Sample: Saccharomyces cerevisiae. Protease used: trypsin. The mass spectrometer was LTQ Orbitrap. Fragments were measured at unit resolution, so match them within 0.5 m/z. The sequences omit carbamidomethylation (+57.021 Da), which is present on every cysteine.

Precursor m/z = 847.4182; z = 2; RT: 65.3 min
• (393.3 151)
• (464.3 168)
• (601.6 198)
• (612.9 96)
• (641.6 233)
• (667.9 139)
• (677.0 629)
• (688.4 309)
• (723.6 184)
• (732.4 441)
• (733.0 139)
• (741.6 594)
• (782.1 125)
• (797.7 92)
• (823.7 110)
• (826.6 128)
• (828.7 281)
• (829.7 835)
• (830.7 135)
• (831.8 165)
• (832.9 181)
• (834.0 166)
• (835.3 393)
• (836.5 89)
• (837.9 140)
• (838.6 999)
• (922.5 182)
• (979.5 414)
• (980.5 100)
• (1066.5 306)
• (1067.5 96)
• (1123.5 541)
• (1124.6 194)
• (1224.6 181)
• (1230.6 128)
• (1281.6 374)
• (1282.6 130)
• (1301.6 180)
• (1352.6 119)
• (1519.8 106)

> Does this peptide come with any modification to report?
No.

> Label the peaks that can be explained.
y3 393.3
y4 464.3
y6 688.4
y7 835.3
y8 922.5
y9 979.5
y10 1066.5
y11 1123.5
y12 1224.6
y12 2+ 612.9
y13 1281.6
y13 2+ 641.6
y14 1352.6
y14 2+ 677.0
y15 2+ 741.6
b13 1230.6
b14 1301.6
b16 1519.8
y14-H2O 2+ 667.9
y15-H2O 2+ 732.4
parent-H2O 2+ 838.6
y9 isotope 980.5
y10 isotope 1067.5
y11 isotope 1124.6
y13 isotope 1282.6

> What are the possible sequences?
VIEAGTGSGSFSHAFAR (prob. 99%)

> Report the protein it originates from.
tRNA (adenine(58)-N(1))-methyltransferase catalytic subunit TRM61 (GCD14, P46959), residues 114 to 130.

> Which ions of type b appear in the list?
b13, b14 and b16.

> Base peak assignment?
At m/z 838.6: parent-H2O 2+, corresponding to the whole peptide after loss of water.

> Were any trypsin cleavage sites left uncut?
Missed cleavages: none.